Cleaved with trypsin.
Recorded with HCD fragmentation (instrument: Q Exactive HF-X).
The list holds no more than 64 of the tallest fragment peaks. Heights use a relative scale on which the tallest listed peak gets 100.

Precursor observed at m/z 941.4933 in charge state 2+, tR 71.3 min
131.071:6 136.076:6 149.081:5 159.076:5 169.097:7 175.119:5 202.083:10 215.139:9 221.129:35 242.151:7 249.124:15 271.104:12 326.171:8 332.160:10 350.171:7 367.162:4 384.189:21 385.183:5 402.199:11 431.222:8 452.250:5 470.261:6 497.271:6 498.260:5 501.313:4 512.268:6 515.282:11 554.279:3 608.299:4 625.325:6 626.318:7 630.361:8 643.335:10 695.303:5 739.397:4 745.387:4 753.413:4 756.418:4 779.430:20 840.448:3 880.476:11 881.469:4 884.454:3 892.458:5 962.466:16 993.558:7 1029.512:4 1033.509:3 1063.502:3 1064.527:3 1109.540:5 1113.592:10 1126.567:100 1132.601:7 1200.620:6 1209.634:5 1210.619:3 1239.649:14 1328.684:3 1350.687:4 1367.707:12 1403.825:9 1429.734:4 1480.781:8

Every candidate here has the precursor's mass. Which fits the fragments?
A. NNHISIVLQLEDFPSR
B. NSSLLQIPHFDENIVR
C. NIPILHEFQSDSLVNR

B, i.e. NSSLLQIPHFDENIVR. Per candidate, the matched b and y ions number 1 for A, 15 for B and 2 for C.

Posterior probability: 0.99
Ion assignments: 175.119: y1 | 501.313: y4 | 630.361: y5 | 745.387: y6 | 892.458: y7 | 1029.512: y8 | 1126.567: y9 | 1239.649: y10 | 1367.707: y11 | 1480.781: y12 | 202.083: b2 | 402.199: b4 | 515.282: b5 | 643.335: b6 | 756.418: b7 | 1109.540: y9-NH3 | 1350.687: y11-NH3 | 271.104: b3-H2O | 384.189: b4-H2O | 497.271: b5-H2O | 498.260: b5-NH3 | 625.325: b6-H2O | 626.318: b6-NH3 | 739.397: b7-NH3 | 242.151: LQ internal